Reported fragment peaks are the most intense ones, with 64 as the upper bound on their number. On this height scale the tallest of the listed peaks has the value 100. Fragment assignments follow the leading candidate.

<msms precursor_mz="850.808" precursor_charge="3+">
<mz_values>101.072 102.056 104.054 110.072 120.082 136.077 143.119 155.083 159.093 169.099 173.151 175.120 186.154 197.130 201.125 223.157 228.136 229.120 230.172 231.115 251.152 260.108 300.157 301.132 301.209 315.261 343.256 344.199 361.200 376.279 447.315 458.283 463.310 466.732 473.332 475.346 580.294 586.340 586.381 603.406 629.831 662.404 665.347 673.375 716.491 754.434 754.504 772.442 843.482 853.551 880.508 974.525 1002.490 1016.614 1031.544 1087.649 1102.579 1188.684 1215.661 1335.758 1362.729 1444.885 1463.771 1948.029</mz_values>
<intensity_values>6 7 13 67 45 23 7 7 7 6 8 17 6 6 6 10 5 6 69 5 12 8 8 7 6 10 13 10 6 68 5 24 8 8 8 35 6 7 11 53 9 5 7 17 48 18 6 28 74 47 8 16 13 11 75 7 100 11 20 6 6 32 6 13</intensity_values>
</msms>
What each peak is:
376.28 y1+ +K(+229.16)
475.35 y2+ +V
603.41 y3+ +Q
716.49 y4+ +L
853.55 y5+ +H
1016.61 y6+ +Y
1087.65 y7+ +A
1188.68 y8+ +T
1335.76 y9+ +F
343.26 b1+ +(+229.16)-I
458.28 b2+ +D
586.34 b3+ +Q
673.38 b4+ +S
772.44 b5+ +V
843.48 b6+ +A
974.53 b7+ +M
1031.54 b8+ +G
1102.58 b9+ +A
1215.66 b10+ +L
1362.73 b11+ +F
1463.77 b12+ +T
1948.03 b16+
586.38 y3-NH3+
754.43 b5-H2O+
315.26 a1+
223.16 internal-HL-CO
228.14 internal-QV
251.15 internal-HL
260.11 internal-AMG
301.13 internal-YH
101.07 immonium Q
104.05 immonium M
110.07 immonium H
120.08 immonium F
136.08 immonium Y
230.17 whole tag
Best candidate: (+229.16)-IDQSVAMGALFTAYHLQVK(+229.16) - 99%
Mods: a TMT 6/10/11-plex tag on the N-terminus and a TMT 6/10/11-plex tag on K19
Molecular formula: C111[13C]8H190N26[15N]2O31S
Monoisotopic mass: 2549.4082 Da
Backbone bonds with an ion: 18 of 18
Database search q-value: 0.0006
From protein: Pyruvate kinase (pyk1, Q0KE55)
Residues: 359-377
Species: Cupriavidus necator
Neutral mass: 2549.402 Da

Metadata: Species of origin: Cupriavidus necator H16. The study examines how Cupriavidus necator H16 responds to nitrogen limitation, which induces PHA bioplastic production. Cells were grown 48 h in minimal gluconate medium with full or limited ammonium. They were compared by expression proteomics and by TMT-labelled thermal proteome profiling of intact cells across a heat gradient. Recorded for this sample: strain: H16; material: cells. Protein digestion was performed with trypsin. The mass spectrometer was Q Exactive. Fragments with a clear isotope pattern were recalculated as singly charged ions.